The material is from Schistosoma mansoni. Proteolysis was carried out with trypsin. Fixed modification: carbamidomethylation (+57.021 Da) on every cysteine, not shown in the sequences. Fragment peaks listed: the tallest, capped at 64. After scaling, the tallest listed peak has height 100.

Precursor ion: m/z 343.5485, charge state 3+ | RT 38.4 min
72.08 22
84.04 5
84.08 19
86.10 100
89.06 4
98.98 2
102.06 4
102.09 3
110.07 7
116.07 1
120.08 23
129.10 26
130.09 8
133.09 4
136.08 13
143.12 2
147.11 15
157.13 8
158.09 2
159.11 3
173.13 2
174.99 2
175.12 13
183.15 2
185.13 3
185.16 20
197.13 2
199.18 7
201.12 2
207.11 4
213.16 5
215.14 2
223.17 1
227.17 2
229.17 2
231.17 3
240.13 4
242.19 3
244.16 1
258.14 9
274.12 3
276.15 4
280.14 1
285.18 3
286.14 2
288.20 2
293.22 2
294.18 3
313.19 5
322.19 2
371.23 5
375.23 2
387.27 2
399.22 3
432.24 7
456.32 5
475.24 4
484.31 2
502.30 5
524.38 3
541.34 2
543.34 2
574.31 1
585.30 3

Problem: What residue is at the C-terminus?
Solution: K (lysine).

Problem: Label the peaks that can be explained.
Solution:
84.04	E-H2O immonium
84.08	K-NH3 immonium
86.10	L/I immonium
102.06	E immonium
129.10	y1-H2O
130.09	y1-NH3
147.11	y1
199.18	IL-CO internal
227.17	IL internal
242.19	b2
258.14	y2-H2O
276.15	y2
286.14	GVE internal
371.23	b3
375.23	y3
399.22	LGVE internal
432.24	y4
456.32	a4
484.31	b4

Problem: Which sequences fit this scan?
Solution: LKEILGVEK, confident